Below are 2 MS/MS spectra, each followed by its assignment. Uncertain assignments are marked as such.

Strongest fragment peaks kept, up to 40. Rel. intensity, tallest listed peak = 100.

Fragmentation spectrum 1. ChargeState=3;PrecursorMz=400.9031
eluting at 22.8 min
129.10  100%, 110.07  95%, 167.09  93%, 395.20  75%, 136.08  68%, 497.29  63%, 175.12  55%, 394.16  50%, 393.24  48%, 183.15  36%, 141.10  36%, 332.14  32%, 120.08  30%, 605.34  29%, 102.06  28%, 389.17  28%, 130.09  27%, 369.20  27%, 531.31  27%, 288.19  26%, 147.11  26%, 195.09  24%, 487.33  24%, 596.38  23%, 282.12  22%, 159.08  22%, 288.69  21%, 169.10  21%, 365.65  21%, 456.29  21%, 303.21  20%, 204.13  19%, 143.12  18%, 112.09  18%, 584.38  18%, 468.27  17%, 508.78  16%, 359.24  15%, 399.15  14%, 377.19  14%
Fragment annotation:
ion	m/z
H immonium	110.07
R-NH3 immonium	112.09
y1-H2O	129.10
y1-NH3	130.09
y1	147.11
a1	167.09
b2	282.12
y2	303.21
b3-H2O	377.19
b3	395.20
y4	497.29
b5	605.34
Likeliest peptide: H[Carbamidomethyl]SLPLVGHRK 0.65; [Carbamidomethyl]-HSLPLVGHRK 0.20
These differ only in where the modification sits.

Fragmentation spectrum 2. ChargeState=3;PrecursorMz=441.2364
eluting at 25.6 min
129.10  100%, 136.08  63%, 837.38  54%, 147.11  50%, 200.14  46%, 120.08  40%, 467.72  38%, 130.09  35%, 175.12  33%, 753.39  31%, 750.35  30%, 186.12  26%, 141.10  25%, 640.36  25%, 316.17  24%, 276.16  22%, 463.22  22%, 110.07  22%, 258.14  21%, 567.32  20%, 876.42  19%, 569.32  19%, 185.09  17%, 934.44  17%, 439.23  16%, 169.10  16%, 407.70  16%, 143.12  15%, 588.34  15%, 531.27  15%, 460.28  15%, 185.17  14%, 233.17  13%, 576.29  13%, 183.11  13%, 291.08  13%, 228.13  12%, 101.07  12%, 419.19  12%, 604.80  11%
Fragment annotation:
ion	m/z
Q immonium	101.07
F immonium	120.08
y1-H2O	129.10
y1-NH3	130.09
y1	147.11
a2	233.17
y2-H2O	258.14
y4	460.28
y9++	531.27
y6	588.34
y10++	604.80
y8	876.42
Likeliest peptide: IFK[Carbamidomethyl]C[Carbamidomethyl]QGAALEK 0.80; [Carbamidomethyl]-IFKC[Carbamidomethyl]QGAALEK 0.10
These differ only in where the modification sits.

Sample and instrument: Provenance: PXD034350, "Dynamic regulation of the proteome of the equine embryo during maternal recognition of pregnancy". In terms of species, the sample is from Equus caballus. The study examines how the proteome and transcriptome of the equine embryo change during maternal recognition of pregnancy. Embryos were collected by uterine flushing from mares on days 10 to 13 after ovulation, and proteins were compared mainly between small (≤5 mm) and large (≥7 mm) embryos. Sample conditions: material: embryo (conceptus). The peptides come from proteins digested with trypsin. Instrument and fragmentation method: Q Exactive HF, HCD.